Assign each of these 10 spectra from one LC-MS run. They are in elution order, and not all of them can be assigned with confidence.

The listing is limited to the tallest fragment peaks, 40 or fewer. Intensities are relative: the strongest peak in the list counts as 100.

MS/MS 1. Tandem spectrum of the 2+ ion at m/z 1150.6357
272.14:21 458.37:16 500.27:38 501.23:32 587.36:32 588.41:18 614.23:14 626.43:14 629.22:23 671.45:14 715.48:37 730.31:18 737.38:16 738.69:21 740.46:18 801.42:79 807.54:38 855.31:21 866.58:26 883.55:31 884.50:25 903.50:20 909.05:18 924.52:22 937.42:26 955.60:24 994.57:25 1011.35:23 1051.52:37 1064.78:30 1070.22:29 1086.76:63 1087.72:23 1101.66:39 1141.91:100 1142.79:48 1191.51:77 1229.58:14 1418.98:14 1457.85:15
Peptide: KATSLLTQSGLASSAPAKSPGAQK with an M+1 precursor
Conf.: 0.85
Chemical formula: C98H171N29O34 | Theoretical neutral mass: 2298.2543 Da | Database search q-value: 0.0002
Fragment annotation: [(500.27, "y5"), (587.36, "y6"), (883.55, "y9"), (866.58, "y9-NH3"), (715.48, "y7 or b7")]

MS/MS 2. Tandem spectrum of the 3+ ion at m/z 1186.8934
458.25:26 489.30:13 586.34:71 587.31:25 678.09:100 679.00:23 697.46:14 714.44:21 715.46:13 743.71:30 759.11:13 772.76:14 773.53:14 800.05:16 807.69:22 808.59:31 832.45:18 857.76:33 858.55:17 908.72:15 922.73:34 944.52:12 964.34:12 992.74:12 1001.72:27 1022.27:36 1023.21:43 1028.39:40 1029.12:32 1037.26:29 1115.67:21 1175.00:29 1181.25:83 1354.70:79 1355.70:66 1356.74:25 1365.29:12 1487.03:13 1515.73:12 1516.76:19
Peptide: SEGTTPEKNAASQQDAVTEGAMPAATGKDQPPSTGK with an M+1 precursor
Conf.: 0.70
Could also be: SEGTTPEKNAASQ[Deamidated]QDAVTEGAMPAATGKDQPPSTGK (0.05)
Fragment annotation (first sequence): [(489.30, "y5"), (586.34, "y6"), (714.44, "y7"), (1115.67, "y11"), (1354.70, "y14"), (678.09, "y14++"), (743.71, "y15++"), (807.69, "y17++"), (922.73, "y19++"), (944.52, "b9"), (772.76, "b15++"), (808.59, "b16++"), (857.76, "b17++"), (908.72, "b18++"), (1001.72, "b20++"), (1037.26, "b21++"), (1487.03, "b30++"), (697.46, "y7-NH3"), (458.25, "b5-H2O"), (992.74, "b20-H2O++"), (1516.76, "a15"), (1355.70, "y14 13C")]

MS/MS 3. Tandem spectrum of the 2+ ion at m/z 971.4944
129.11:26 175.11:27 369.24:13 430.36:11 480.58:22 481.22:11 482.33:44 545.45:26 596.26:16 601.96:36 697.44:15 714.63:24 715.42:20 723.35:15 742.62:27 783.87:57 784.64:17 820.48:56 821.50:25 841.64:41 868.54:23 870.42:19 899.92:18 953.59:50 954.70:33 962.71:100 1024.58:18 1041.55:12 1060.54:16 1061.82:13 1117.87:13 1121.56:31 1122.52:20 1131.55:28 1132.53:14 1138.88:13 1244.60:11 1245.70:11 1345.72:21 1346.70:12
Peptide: SNGSLHTLACHPPLSPGPR with an M+1 precursor
Conf.: 0.99
Chemical formula: C83H133N27O25S | Theoretical neutral mass: 1939.9687 Da | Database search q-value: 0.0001
Fragment annotation: [(175.11, "y1"), (723.35, "y7"), (820.48, "y8"), (1060.54, "y10"), (1131.55, "y11"), (1244.60, "y12"), (1345.72, "y13"), (870.42, "y17++"), (596.26, "b6"), (697.44, "b7"), (1121.56, "b11"), (821.50, "y8 13C"), (1122.52, "b11 13C"), (1132.53, "y11 13C"), (1346.70, "y13 13C")]

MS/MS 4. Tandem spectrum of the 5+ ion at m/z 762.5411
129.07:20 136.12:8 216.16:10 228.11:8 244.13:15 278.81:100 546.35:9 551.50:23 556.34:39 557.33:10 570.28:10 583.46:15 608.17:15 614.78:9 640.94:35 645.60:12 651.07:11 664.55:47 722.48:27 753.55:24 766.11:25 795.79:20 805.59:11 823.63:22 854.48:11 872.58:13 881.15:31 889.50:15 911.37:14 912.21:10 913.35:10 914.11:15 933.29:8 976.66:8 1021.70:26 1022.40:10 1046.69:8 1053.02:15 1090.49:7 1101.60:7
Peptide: KVQIPVSHPDPEPVS[Phospho]DNEDDSYDEEVHDPRAGR
Conf.: 0.80
Fragment annotation: [(556.34, "y5"), (278.81, "y5++"), (583.46, "y10++"), (766.11, "y13++"), (823.63, "y14++"), (881.15, "y15++"), (228.11, "b2"), (889.50, "b8"), (1101.60, "b10"), (551.50, "b10++"), (664.55, "b12++"), (872.58, "b8-NH3"), (854.48, "b16-H3PO4++"), (911.37, "b17-H3PO4++"), (640.94, "b17+++ or y11++"), (722.48, "y12++ or b19+++"), (136.12, "imm. Y"), (557.33, "y5 13C")]

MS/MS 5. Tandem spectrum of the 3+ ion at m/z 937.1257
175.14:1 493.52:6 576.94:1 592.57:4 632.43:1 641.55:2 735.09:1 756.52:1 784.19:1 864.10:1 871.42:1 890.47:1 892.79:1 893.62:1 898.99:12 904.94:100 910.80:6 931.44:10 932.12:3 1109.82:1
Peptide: RISHSLYSGIEGLDES[Phospho]PTRNAALSR
Conf.: 0.75
Fragment annotation: [(493.52, "y9++"), (592.57, "y11-H3PO4++"), (931.44, "p-H2O+++")]

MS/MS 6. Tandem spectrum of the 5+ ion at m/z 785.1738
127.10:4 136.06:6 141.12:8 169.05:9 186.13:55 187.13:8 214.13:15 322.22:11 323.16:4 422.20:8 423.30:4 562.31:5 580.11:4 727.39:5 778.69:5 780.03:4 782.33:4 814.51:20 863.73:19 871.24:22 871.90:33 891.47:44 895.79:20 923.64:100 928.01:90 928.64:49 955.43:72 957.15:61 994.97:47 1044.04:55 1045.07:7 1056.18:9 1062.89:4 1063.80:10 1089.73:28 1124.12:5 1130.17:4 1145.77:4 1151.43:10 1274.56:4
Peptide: NVEQGQHFLAADGDATRPNSSWTFTQRPTEQEFR with an M+1 precursor
Conf.: 0.85
Chemical formula: C169H250N52O57 | Theoretical neutral mass: 3919.8262 Da | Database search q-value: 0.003
Fragment annotation: [(322.22, "y2"), (863.73, "y13++"), (1056.18, "y17++"), (871.24, "y22+++"), (957.15, "y25+++"), (994.97, "y26+++"), (214.13, "b2"), (562.31, "y4-NH3"), (1274.56, "y10-NH3"), (1089.73, "b21-H2O++"), (186.13, "a2")]

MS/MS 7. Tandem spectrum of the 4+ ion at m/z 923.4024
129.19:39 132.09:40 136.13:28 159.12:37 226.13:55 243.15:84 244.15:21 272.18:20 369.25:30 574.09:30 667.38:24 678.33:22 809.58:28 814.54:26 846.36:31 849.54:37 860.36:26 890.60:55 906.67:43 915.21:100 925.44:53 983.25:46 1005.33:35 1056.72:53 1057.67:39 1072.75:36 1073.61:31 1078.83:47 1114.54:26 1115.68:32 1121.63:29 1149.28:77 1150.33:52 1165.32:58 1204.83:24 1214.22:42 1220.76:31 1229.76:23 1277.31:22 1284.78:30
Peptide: NQSQGYNQW[Dioxidation]QQGQFWGQKPWSQHYHQGYY
Conf.: 0.35
Fragment annotation: [(667.38, "y5"), (983.25, "y15++"), (1056.72, "y16++"), (1149.28, "y18++"), (1277.31, "y20++"), (1005.33, "y23+++"), (1078.83, "y25+++"), (243.15, "b2"), (678.33, "b6"), (1121.63, "y26+++ or b9-NH3"), (136.13, "imm. Y"), (159.12, "imm. W")]

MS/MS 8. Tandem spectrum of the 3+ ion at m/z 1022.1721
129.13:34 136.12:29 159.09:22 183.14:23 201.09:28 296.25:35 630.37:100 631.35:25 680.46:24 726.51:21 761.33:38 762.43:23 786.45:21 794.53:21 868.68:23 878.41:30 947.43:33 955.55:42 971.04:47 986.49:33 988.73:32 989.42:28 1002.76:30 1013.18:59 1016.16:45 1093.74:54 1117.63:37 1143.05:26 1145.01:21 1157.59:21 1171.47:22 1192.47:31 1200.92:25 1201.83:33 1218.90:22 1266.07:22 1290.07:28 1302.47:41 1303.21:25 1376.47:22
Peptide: VTLFSDSKPLGSEDIDNQGLWMPKEEK with an M+1 precursor
Conf.: 0.99
Chemical formula: C135H211N33O46S | Theoretical neutral mass: 3062.4907 Da | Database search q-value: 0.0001
Fragment annotation: [(630.37, "y5"), (761.33, "y6"), (947.43, "y7"), (1117.63, "y9"), (680.46, "y11++"), (794.53, "y13++"), (988.73, "y17++"), (1093.74, "y19++"), (1157.59, "y20++"), (1200.92, "y21++"), (1302.47, "y23++"), (868.68, "y23+++"), (955.55, "y25+++"), (201.09, "b2"), (878.41, "b8"), (1002.76, "b19++"), (1266.07, "b23++"), (129.13, "y1-H2O"), (183.14, "b2-H2O"), (296.25, "b3-H2O"), (786.45, "b15-H2O++"), (1143.05, "b21-H2O++"), (1016.16, "p-H2O+++"), (159.09, "imm. W"), (631.35, "y5 13C"), (762.43, "y6 13C")]

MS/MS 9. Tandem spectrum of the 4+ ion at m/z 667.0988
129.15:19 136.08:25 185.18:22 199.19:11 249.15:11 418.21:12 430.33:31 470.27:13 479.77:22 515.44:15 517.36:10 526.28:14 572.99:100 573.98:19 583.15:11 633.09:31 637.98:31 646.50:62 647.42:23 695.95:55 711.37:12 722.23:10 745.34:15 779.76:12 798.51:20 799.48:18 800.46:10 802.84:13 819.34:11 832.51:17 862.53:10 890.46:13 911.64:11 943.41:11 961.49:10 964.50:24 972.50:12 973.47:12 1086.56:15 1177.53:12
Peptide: RAYLFAHVADFVPSEESDLVGTLK with an M+1 precursor
Conf.: 0.99
Chemical formula: C122H186N30O37 | Theoretical neutral mass: 2663.3595 Da | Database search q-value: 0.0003
Fragment annotation: [(418.21, "y4"), (517.36, "y5"), (745.34, "y7"), (832.51, "y8"), (961.49, "y9"), (1177.53, "y11"), (637.98, "y12++"), (722.23, "b6"), (430.33, "b7++"), (479.77, "b8++"), (515.44, "b9++"), (572.99, "b10++"), (646.50, "b11++"), (695.95, "b12++"), (943.41, "y9-H2O"), (129.15, "a1 or y1-H2O"), (136.08, "imm. Y")]

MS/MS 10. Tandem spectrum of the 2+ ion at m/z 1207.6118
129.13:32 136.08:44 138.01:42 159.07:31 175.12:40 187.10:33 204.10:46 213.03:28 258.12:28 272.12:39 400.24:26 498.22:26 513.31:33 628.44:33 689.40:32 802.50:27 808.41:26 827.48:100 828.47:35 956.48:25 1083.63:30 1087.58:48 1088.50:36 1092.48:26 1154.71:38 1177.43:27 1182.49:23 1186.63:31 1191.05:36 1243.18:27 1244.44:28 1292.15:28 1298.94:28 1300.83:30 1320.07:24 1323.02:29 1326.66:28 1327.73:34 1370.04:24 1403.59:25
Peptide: SVDNLSCPSPLNVMEPVTELIR with an M+1 precursor
Conf.: 0.90
Chemical formula: C103H173N27O35S2 | Theoretical neutral mass: 2412.2029 Da | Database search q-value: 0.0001
Fragment annotation: [(175.12, "y1"), (827.48, "y7"), (956.48, "y8"), (1087.58, "y9"), (1186.63, "y10"), (1300.83, "y11"), (187.10, "b2"), (1326.66, "b13"), (513.31, "y4-NH3"), (159.07, "a2"), (828.47, "y7 13C"), (1088.50, "y9 13C")]

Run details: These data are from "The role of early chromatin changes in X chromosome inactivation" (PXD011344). The specimen is from Mus musculus. Conditions of this sample: strain: TX1072 female embryonic stem cell line or derived clone; material: embryonic stem cell nuclear extract; extract: anti-FLAG immunoprecipitation, on-bead digest. Digestion: trypsin. Data were collected with HCD fragmentation on Orbitrap Fusion. Fragment tolerance: 0.5 m/z.